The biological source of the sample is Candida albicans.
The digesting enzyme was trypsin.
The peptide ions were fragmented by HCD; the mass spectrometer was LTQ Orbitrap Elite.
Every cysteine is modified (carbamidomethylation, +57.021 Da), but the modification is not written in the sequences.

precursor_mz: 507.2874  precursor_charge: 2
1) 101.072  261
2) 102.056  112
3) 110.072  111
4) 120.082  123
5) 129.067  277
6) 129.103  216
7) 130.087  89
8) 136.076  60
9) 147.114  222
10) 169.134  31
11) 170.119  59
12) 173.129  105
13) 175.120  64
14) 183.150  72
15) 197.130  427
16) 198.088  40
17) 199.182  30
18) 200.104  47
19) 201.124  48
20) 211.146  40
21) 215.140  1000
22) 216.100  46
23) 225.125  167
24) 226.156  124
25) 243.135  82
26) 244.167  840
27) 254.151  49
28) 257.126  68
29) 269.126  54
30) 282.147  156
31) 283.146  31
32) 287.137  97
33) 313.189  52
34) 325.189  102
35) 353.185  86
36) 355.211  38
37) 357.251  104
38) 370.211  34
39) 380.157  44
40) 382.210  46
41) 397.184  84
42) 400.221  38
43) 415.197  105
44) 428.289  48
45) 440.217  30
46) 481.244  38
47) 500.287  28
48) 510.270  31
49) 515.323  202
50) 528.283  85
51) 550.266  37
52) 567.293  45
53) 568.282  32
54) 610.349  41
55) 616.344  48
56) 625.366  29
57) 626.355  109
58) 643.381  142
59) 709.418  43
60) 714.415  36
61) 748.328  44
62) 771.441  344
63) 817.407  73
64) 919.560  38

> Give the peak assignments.
147.114: y1 +K, 244.167: y2 +P, 357.251: y3 +L, 428.289: y4 +A, 515.323: y5 +S, 643.381: y6 +Q, 714.415: y7 +A, 771.441: y8 +G, 243.135: b2 +EI, 129.103: y1-18, 130.087: y1-17, 226.156: y2-18, 625.366: y6-18, 626.355: y6-17, 313.189: y6-18^2+, 225.125: b2-18, 282.147: b3-18, 353.185: b4-18, 481.244: b5-18, 102.056: a1, 215.140: a2, 129.067: GA internal, 183.150: LP-28 internal, 198.088: QS-18 internal, 200.104: AQ internal, 211.146: LP internal, 216.100: QS internal, 257.126: GAQ internal, 269.126: AQS-18 internal, 287.137: AQS internal, 370.211: IGAQ internal, 400.221: QSAL internal, 101.072: Q immonium

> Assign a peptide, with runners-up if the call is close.
  EIGAQSALPK (prob. 99%)

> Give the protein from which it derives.
Obg-like ATPase 1 (YBN5, A0A1D8PDE8), residues 288 to 297.

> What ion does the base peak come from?
m/z 215.140: a2, the first 2 residues (EI), charge 1+, minus CO.

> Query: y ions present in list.
y1, y2, y3, y4, y5, y6, y7 and y8.